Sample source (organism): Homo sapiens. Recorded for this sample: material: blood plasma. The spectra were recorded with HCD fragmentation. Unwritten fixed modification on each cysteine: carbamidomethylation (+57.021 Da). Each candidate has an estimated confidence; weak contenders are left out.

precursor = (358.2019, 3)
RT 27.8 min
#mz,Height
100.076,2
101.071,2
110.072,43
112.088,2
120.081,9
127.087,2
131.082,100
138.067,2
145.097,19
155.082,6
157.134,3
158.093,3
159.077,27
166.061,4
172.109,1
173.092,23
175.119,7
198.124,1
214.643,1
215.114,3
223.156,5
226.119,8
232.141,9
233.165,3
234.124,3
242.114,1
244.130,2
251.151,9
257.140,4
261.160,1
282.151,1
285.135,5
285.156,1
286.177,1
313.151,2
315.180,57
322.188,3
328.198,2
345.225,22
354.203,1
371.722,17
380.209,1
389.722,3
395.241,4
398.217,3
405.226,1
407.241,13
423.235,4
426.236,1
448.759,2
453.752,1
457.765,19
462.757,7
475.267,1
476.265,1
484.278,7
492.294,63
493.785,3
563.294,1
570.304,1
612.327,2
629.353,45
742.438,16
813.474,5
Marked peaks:
110.072	imm H
112.088	imm R-NH3
120.081	imm F
131.082	a_2
145.097	int AT-CO
155.082	int AT-H2O
158.093	y_1-NH3
159.077	b_2
173.092	int AT
175.119	y_1
215.114	y_2-NH3
223.156	int LH-CO
226.119	int ATA-H2O
232.141	y_2
233.165	int FL-CO
242.114	b_3-H2O
244.130	int ATA
251.151	int LH
257.140	int HF-CO
261.160	int FL
282.151	b_6-H2O 2+
285.135	int HF
286.177	int TAL
313.151	b_4-H2O
315.180	y_5 2+
322.188	int ALH
328.198	y_3-NH3
345.225	y_3
371.722	y_6 2+
398.217	int LHF
407.241	y_7 2+
423.235	int TALH
426.236	b_5-H2O
448.759	y_8-H2O 2+
457.765	y_8 2+
475.267	y_4-NH3
484.278	y_9-H2O 2+
492.294	y_4
563.294	b_6-H2O
612.327	y_5-NH3
629.353	y_5
742.438	y_6
813.474	y_7
Likeliest peptide: SATALHFLGR
Chance of being right: 99%
Modified residues: none
Elemental formula: C48H77N15O13
Measured neutral mass: 1071.584 Da